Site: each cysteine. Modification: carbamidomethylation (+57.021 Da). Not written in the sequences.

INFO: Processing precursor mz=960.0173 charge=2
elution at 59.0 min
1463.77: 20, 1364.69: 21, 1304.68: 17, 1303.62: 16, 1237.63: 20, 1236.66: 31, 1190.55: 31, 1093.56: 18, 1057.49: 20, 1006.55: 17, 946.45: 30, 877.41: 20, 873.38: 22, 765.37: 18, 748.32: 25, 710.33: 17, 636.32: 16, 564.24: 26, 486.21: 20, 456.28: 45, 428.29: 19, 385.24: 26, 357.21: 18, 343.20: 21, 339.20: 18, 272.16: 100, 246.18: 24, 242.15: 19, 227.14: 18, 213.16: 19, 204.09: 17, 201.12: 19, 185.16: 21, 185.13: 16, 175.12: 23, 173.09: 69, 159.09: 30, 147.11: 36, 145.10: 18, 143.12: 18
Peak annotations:
- 147.11: y1
- 246.18: y2
- 636.32: y5
- 765.37: y6
- 1006.55: y8
- 1236.66: y10
- 1364.69: y11
- 1463.77: y12
- 173.09: b2
- 272.16: b3
- 385.24: b4
- 456.28: b5
- 145.10: a2
- 428.29: a5
- 185.16: VL-CO internal
- 213.16: VL internal
Suggested sequence: TAVLAVQTELKECMVVK
Est. probability: 99%
Chemical formula: C83H147N21O26S2
Calculated mass: 1918.0268 Da
Share of listed intensity explained: 50%
Bond coverage: 11 of 16
Measured neutral mass: 1918.020 Da
Specificity: one end was not made by the enzyme

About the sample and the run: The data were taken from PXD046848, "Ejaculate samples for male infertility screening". Material from Homo sapiens was analysed. Conditions of this sample: material: whole ejaculate; clinical group: healthy normozoospermic fertile. Peptides were generated by digestion with trypsin. The spectra were recorded on Q Exactive HF.